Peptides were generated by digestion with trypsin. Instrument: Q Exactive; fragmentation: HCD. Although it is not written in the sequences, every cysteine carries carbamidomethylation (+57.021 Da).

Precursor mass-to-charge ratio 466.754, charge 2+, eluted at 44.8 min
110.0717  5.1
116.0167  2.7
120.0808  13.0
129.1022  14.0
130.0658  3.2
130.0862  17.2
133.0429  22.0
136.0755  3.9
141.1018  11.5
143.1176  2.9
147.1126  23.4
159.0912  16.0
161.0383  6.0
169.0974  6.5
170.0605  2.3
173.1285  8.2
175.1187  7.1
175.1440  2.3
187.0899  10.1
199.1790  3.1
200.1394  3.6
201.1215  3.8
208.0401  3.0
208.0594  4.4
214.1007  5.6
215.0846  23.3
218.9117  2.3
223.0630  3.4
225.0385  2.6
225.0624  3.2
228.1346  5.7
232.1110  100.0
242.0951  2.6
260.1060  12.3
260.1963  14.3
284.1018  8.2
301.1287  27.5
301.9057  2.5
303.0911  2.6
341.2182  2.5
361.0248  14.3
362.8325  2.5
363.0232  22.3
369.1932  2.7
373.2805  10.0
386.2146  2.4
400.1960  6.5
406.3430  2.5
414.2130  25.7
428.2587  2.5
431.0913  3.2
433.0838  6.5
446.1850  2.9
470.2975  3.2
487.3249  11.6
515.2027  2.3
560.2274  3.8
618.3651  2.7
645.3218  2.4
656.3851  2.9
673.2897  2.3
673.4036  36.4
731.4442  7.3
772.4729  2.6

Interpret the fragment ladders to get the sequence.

The precursor has m/z 466.754 and charge 2+, which gives a neutral mass of 931.493 Da.

y series | from C-terminus | start H2O + H+ (19.018):
y1 147.1126: +128.0948 = K
y2 260.1963: +113.0837 = L/I
y3 373.2805: +113.0842 = L/I
y4 487.3249: +114.0444 = N
y5 673.4036: +186.0787 = W
y6 772.4729: +99.0693 = V
What is left from the last y ion to MH+: 160.03 = C(+57.02)

For the b series, read from the N-terminus and start from a proton (1.007):
b2 260.1060: +259.0987 = perhaps C(+57.02) + V, or M + Q (order unknown)
b3 446.1850: +186.0790 = W
b4 560.2274: +114.0424 = N
Whole peptide (MH+, less water) minus the last b ion: 354.26 = residues left unassigned

The peptide comes out as CVWNLLK, calculated mass 931.495 Da. Caveat: nothing in these steps tells L from I.

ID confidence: near certain, 99%
Ion assignments:
147.1126	y1
260.1963	y2
373.2805	y3
487.3249	y4
673.4036	y5
772.4729	y6
260.1060	b2
446.1850	b3
560.2274	b4
129.1022	y1-H2O
130.0862	y1-NH3
470.2975	y4-NH3
242.0951	b2-H2O
133.0429	a1
232.1110	a2
200.1394	internal-NL-CO
228.1346	internal-NL
301.1287	internal-WN
341.2182	internal-NLL
400.1960	internal-VWN
414.2130	internal-WNL
159.0912	Imm-W